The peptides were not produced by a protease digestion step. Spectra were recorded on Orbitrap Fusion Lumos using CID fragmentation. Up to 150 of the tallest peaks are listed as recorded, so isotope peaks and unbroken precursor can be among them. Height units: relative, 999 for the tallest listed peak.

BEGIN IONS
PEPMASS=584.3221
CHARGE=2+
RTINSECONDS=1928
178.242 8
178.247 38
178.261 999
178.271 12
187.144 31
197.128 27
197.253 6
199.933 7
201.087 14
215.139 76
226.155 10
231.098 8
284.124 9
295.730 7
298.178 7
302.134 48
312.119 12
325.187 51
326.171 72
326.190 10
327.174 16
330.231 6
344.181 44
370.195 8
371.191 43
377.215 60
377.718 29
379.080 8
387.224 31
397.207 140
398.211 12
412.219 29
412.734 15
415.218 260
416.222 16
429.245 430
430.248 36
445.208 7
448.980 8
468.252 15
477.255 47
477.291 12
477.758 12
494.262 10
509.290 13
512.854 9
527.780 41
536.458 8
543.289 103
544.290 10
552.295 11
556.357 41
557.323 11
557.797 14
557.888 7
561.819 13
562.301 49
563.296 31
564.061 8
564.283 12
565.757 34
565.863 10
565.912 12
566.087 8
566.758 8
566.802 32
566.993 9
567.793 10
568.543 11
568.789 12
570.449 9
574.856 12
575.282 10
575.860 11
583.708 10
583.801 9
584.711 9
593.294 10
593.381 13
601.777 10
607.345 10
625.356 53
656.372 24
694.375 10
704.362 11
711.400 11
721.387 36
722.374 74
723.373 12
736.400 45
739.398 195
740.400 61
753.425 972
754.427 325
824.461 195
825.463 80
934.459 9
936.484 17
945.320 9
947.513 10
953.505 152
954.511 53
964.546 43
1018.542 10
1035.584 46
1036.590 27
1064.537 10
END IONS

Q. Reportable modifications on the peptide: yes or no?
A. No.

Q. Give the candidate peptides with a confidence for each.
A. LTEAPLNPKAN
Chance of being right: 0.99

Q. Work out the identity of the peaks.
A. a(2) at 187.144, b(2)-H2O at 197.128, int. EA at 201.087, b(2) at 215.139, int. PK at 226.155, int. TE at 231.098, int. TEA-H2O at 284.124, int. TEA at 302.134, int. PLN at 325.187, b(3)-H2O at 326.171, int. PLN isotope at 326.190, b(3)-H2O isotope at 327.174, b(3) at 344.181, y(7)^2 at 377.215, y(7)^2 isotope at 377.718, a(4) at 387.224, b(4)-H2O at 397.207, b(4)-H2O isotope at 398.211, y(4)-NH3 at 412.219, y(8)^2 at 412.734, b(4) at 415.218, b(4) isotope at 416.222, y(4) at 429.245, y(4) isotope at 430.248, y(9)-H2O^2 at 468.252, y(9)^2 at 477.255, y(9)^2 isotope at 477.758, b(5)-H2O at 494.262, b(10)-H2O^2 at 509.290, y(10)^2 at 527.780, y(5) at 543.289, y(5) isotope at 544.290, b(6)-H2O at 607.345, b(6) at 625.356, y(6) at 656.372, a(7) at 711.400, b(7)-H2O at 721.387, b(7)-NH3 at 722.374, b(7)-NH3 isotope at 723.373, y(7)-NH3 at 736.400, b(7) at 739.398, b(7) isotope at 740.400, y(7) at 753.425, y(7) isotope at 754.427, y(8) at 824.461, y(8) isotope at 825.463, y(9)-NH3 at 936.484, b(9)-NH3 at 947.513, y(9) at 953.505, y(9) isotope at 954.511, b(9) at 964.546, b(10) at 1035.584, b(10) isotope at 1036.590

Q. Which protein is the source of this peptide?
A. Actin, cytoplasmic 2 (ACTG1, P63261), residues 105 to 115; the same sequence is also encoded elsewhere (other genes: 9).